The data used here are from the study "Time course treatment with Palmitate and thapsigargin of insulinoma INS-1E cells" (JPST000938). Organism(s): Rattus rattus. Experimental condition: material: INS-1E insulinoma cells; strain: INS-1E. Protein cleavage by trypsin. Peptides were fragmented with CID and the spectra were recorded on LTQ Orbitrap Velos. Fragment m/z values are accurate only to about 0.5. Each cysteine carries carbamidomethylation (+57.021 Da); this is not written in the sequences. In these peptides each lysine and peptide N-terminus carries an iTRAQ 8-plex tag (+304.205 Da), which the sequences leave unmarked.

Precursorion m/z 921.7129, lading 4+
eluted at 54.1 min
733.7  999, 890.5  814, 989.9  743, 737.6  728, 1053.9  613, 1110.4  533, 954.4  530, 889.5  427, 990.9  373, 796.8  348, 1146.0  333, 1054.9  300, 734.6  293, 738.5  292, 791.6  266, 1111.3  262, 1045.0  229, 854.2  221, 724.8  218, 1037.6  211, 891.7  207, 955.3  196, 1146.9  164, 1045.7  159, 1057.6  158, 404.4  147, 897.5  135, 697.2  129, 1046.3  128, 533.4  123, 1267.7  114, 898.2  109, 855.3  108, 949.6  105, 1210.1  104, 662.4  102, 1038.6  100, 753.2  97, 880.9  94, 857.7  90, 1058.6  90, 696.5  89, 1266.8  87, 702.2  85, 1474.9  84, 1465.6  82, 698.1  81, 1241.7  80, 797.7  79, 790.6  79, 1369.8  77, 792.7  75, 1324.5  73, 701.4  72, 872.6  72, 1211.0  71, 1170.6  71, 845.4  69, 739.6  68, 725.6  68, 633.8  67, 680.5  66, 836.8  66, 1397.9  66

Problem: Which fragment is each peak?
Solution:
m/z 404.4: b1
m/z 533.4: b2
m/z 662.4: b3
m/z 696.5: y12++
m/z 733.7: b10++
m/z 737.6: y6
m/z 738.5: y6 iso1
m/z 753.2: y13++
m/z 791.6: b4
m/z 792.7: b4 iso1
m/z 796.8: y14++
m/z 854.2: y15++
m/z 872.6: b5-H2O
m/z 890.5: b5
m/z 891.7: b5 iso1
m/z 897.5: y16++
m/z 949.6: y8
m/z 954.4: y17++
m/z 989.9: y18++ or b15++
m/z 1037.6: b6
m/z 1038.6: b6 iso1
m/z 1053.9: y19++
m/z 1110.4: y20++
m/z 1146.0: y21++
m/z 1210.1: y22++
m/z 1266.8: b8
m/z 1324.5: y24++
m/z 1397.9: y25++
m/z 1465.6: b24-H2O++ or b10

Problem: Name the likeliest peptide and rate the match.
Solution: VEEEVM[+15.9949]NDQALQALSDSLGTRQPDPQSHLR
Match probability: 99%